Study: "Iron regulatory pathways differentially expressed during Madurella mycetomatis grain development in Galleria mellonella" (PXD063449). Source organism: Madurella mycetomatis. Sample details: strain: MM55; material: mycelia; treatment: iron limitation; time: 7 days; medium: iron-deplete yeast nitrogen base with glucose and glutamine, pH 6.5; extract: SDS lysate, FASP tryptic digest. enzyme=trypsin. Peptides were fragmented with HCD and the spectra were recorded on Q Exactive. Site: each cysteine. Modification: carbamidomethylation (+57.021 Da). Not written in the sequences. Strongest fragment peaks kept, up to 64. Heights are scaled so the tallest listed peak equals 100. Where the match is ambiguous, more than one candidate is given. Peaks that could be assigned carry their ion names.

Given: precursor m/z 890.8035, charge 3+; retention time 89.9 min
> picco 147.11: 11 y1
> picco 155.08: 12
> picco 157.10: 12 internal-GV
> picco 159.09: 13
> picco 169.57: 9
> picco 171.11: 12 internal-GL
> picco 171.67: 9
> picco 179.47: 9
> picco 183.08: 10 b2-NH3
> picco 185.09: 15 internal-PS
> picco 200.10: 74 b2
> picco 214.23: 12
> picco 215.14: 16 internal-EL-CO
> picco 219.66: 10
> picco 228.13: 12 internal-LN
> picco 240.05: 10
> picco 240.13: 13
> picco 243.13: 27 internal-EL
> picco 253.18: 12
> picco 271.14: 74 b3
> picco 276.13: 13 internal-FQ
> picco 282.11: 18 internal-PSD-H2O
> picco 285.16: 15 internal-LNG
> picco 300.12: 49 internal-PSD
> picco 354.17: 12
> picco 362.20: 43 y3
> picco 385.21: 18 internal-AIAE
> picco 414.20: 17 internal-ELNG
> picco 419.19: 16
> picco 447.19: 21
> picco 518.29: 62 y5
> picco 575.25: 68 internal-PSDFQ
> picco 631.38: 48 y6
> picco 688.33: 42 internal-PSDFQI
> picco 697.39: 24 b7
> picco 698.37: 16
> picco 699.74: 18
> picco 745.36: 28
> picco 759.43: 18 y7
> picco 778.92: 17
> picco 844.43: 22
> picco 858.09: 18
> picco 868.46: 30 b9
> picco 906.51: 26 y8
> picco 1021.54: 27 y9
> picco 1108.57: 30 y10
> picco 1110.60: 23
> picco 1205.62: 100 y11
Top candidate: AQAIAELNGLELEIPSDFQIGVTNK
Estimated confidence: confident
Calculated monoisotopic mass: 2669.3912 Da
Bonds covered: 13 of 24
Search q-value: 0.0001
Source protein: Elongation factor 1-gamma (MMYC01_210205, A0A175VPX8)
Location: 19-43
Protein's organism: Madurella mycetomatis
Measured neutral mass: 2669.389 Da